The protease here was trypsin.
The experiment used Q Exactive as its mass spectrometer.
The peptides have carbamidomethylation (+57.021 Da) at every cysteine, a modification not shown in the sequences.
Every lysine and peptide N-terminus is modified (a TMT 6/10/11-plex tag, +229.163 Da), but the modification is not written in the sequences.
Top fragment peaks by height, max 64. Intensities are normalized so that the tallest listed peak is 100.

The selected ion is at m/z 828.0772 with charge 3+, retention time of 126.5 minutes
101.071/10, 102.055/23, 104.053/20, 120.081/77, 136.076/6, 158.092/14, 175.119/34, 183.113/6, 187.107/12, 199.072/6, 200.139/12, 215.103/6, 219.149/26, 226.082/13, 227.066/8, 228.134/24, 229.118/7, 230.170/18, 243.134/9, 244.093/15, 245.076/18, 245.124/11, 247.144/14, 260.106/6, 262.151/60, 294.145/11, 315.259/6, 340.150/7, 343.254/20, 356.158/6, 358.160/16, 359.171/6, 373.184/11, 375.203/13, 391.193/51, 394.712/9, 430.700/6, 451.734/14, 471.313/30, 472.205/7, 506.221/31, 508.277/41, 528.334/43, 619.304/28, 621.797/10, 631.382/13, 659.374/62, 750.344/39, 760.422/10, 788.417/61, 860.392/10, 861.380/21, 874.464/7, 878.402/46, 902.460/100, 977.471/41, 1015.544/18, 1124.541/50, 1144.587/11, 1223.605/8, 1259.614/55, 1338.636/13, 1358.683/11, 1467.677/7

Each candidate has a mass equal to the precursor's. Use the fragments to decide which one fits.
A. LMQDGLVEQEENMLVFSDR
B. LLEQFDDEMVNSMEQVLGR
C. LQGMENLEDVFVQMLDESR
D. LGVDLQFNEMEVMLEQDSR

C fits best.

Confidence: 0.99
Labelled peaks:
m/z 101.071: immonium Q
m/z 102.055: immonium E
m/z 104.053: immonium M
m/z 120.081: immonium F
m/z 158.092: y1-NH3
m/z 175.119: y1
m/z 187.107: internal DV-CO
m/z 200.139: internal NL-CO
m/z 215.103: internal DV
m/z 219.149: internal VF-CO
m/z 226.082: internal EN-H2O
m/z 227.066: internal ED-H2O
m/z 228.134: internal NL
m/z 229.118: internal LD
m/z 230.170: intact tag
m/z 243.134: internal LE
m/z 244.093: internal EN
m/z 245.076: internal ED
m/z 245.124: y2-NH3
m/z 247.144: internal VF
m/z 260.106: internal QM
m/z 262.151: y2
m/z 315.259: a1
m/z 340.150: internal LED-H2O
m/z 343.254: b1
m/z 358.160: internal LED
m/z 373.184: y3-H2O
m/z 375.203: internal FVQ
m/z 391.193: y3
m/z 430.700: y7-H2O++
m/z 471.313: b2
m/z 472.205: internal NLED
m/z 506.221: y4
m/z 528.334: b3
m/z 619.304: y5
m/z 631.382: a4
m/z 659.374: b4
m/z 750.344: y6
m/z 760.422: a5
m/z 788.417: b5
m/z 860.392: y7-H2O
m/z 861.380: y7-NH3
m/z 874.464: a6
m/z 878.402: y7
m/z 902.460: b6
m/z 977.471: y8
m/z 1015.544: b7
m/z 1124.541: y9
m/z 1144.587: b8
m/z 1223.605: y10
m/z 1259.614: b9
m/z 1338.636: y11
m/z 1358.683: b10
m/z 1467.677: y12